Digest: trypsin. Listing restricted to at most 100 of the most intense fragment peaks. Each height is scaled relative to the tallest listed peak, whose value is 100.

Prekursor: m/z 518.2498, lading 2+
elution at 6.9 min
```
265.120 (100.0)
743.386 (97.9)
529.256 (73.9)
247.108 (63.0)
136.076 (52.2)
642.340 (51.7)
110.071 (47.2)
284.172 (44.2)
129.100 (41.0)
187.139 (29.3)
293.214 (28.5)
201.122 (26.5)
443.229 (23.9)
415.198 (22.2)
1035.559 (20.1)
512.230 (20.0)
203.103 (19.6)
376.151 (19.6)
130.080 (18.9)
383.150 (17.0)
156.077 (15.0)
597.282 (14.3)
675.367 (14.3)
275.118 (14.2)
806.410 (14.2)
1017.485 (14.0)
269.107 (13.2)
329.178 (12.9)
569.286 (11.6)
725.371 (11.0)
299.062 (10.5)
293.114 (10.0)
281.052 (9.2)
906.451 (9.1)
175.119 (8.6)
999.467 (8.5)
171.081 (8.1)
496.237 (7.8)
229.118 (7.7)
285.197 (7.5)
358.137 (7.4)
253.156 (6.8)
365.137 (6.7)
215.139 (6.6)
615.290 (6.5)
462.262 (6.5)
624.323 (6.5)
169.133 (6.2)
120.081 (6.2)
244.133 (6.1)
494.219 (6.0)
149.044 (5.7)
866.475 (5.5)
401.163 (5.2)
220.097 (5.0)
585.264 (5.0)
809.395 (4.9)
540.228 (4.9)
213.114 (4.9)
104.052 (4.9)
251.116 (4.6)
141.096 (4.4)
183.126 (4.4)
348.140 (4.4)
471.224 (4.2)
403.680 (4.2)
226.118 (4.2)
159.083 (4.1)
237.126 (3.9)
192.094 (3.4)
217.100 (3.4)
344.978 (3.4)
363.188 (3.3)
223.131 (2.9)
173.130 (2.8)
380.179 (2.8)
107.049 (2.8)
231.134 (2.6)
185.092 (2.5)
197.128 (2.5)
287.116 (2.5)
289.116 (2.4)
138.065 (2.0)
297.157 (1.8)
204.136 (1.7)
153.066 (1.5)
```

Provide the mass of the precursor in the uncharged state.
It is 1034.485 Da, since (m/z − 1.00728) × 2 gives that value.

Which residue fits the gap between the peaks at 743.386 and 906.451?
The two peaks differ by 163.065; this matches tyrosine (Y), residue mass 163.063.

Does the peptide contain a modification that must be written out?
The answer is no.

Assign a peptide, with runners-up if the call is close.
EYTINMHK (secure)

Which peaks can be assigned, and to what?
immonium M = 104.05; immonium H = 110.07; immonium Y = 136.08; internal TI-H2O = 197.13; internal TI = 215.14; a2 = 265.12; internal MH = 269.11; y2 = 284.17; b2 = 293.11; y6-H2O++ = 363.19; b3-H2O = 376.15; internal NMH = 383.15; internal INMH = 496.24; y4-NH3 = 512.23; y4 = 529.26; y5 = 642.34; y6-H2O = 725.37; y6 = 743.39; y7 = 906.45

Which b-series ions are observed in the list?
b2.

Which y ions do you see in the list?
y2, y4, y5, y6 and y7.